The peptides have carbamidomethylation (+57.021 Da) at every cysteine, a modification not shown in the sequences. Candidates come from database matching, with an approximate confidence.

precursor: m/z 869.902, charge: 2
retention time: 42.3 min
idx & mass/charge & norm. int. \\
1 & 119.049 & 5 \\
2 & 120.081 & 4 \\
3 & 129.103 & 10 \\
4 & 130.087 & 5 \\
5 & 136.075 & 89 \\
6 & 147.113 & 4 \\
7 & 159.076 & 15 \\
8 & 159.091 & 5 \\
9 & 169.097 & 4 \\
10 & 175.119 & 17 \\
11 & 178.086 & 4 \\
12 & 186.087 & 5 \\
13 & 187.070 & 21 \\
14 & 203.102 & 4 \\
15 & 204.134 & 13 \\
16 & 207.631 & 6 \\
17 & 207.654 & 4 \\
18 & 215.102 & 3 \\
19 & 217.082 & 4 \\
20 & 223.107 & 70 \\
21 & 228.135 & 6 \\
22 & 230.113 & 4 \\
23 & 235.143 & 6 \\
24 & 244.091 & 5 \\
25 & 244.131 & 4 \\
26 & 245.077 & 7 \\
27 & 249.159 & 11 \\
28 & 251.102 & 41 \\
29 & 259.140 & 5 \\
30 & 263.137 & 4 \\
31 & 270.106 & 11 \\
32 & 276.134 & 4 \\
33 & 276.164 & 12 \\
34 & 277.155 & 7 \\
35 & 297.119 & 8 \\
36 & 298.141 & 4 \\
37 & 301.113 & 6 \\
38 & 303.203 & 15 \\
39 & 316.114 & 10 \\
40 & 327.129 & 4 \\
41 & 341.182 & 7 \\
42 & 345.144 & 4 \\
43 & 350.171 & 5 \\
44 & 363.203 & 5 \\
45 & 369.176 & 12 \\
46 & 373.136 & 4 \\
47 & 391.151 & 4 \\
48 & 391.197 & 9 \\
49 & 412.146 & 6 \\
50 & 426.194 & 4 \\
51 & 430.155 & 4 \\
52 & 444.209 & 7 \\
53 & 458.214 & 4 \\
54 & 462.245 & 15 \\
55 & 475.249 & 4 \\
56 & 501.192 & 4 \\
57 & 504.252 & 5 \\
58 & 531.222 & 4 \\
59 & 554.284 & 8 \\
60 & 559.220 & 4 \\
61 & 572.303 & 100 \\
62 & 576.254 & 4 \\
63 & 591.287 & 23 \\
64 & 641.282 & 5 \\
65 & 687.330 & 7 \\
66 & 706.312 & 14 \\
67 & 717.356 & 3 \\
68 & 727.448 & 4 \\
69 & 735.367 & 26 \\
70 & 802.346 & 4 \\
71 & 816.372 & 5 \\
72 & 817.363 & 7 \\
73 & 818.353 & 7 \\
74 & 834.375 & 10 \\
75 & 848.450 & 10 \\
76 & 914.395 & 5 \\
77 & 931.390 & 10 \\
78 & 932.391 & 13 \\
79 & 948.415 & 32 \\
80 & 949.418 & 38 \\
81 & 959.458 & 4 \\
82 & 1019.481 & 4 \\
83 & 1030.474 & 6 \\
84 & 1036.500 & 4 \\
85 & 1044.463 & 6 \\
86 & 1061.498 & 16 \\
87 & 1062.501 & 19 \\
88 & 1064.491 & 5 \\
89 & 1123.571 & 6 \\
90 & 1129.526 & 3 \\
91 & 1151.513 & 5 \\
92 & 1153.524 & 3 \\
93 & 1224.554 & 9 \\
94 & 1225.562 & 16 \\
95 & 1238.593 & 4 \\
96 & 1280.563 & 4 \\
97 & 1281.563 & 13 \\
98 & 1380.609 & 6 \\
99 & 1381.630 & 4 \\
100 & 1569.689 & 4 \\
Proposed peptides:
- DAEGQDFQLYPGDVGK, 99%
Molecular formula: C76H111N19O28; Calculated monoisotopic mass: 1737.7846 Da; Cleavages seen: 12 of 15; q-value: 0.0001
Annotation: 120.081 is F immonium; 129.103 is y1-H2O+; 130.087 is y1-NH3+; 136.075 is Y immonium; 147.113 is y1+; 159.076 is a2+; 187.070 is b2+; 204.134 is y2+; 270.106 is internal-PGD; 301.113 is internal-GQD; 303.203 is y3+; 316.114 is b3+; 369.176 is internal-PGDV; 373.136 is b4+; 426.194 is internal-PGDVG; 430.155 is internal-EGQD; 475.249 is y5+; 501.192 is b5+; 554.284 is y6-H2O+; 572.303 is y6+; 717.356 is y7-H2O+; 735.367 is y7+; 848.450 is y8+; 1123.571 is y10+; 1238.593 is y11+

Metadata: The proteins were cleaved with trypsin. Instrument = Q Exactive; fragmentation = HCD.